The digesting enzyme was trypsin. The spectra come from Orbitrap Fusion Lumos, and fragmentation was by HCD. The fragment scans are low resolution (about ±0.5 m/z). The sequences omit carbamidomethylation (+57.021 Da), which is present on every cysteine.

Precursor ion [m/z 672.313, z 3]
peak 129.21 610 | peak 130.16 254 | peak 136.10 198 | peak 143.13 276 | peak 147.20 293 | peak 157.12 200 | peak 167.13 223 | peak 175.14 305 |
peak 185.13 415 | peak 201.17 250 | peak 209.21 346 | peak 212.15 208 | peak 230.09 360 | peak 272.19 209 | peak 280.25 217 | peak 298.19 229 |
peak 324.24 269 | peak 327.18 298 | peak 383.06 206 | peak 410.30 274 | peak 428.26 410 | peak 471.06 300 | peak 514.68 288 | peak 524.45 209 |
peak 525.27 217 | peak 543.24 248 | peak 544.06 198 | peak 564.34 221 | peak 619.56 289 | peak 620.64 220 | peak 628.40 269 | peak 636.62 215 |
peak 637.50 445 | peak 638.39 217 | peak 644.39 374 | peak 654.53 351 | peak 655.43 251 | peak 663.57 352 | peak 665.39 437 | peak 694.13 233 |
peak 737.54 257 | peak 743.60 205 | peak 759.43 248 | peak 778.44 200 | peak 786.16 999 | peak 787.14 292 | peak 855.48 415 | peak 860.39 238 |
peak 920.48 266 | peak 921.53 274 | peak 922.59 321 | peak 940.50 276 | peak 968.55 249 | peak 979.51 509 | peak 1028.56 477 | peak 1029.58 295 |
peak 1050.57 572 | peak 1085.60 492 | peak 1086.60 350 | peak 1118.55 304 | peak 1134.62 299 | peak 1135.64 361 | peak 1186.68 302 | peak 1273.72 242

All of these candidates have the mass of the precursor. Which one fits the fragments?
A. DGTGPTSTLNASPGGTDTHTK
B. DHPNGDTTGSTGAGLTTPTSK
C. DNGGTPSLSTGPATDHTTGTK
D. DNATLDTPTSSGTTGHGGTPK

(C)

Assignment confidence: high
Fragment ions:
* 129.21 = y_1-H2O
* 147.20 = y_1
* 212.15 = b_2-H2O
* 230.09 = b_2
* 327.18 = b_4-NH3
* 514.68 = y_10 2+
* 525.27 = b_6-NH3
* 543.24 = y_11 2+ or b_12 2+
* 637.50 = y_13 2+
* 644.39 = y_6
* 694.13 = y_14 2+
* 737.54 = y_15 2+
* 759.43 = y_7
* 786.16 = y_16 2+
* 860.39 = y_8
* 1028.56 = y_10
* 1029.58 = y_10 isotope
* 1085.60 = y_11
* 1086.60 = y_11 isotope
* 1186.68 = y_12
* 1273.72 = y_13